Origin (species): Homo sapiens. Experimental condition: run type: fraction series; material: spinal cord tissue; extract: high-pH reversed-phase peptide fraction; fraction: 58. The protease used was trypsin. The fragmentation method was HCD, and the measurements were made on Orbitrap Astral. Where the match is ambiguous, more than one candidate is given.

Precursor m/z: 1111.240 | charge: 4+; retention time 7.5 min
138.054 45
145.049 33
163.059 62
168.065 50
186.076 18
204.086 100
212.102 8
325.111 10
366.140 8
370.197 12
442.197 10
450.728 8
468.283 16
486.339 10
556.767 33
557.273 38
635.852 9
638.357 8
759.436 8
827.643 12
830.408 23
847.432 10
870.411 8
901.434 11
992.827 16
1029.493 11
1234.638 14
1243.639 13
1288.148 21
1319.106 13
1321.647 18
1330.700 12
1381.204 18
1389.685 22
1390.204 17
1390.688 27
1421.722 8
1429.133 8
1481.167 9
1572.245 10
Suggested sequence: [+304.2071]-YTC[+57.0215]TAQTIVDN[+1864.6342]SSASADLVVR isolated at M+2
Assignment confidence: very likely, 90%
Mods: a TMTpro tag on the N-terminus, carbamidomethylation on C3 and an N-glycan of composition HexNAc2Hex9 on N11
Elemental formula: C172[13C]7H296N30[15N]2O94S
Calculated mass: 4438.9262 Da
Share of listed intensity explained: 46%
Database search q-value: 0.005
Neutral mass: 4440.931 Da (M+2 peak)
Fragment annotation: {"204.086": "ox HexNAc", "168.065": "ox HexNAc-2H2O", "138.054": "ox HexNAc fragment", "830.408": "b4", "1389.685": "Y1 2+", "1288.148": "Y0 2+", "186.076": "ox HexNAc-H2O", "468.283": "b1", "1243.639": "b8", "901.434": "b5", "1029.493": "b6", "486.339": "y4", "1572.245": "Y3 2+", "366.140": "ox HexHexNAc", "759.436": "y7"}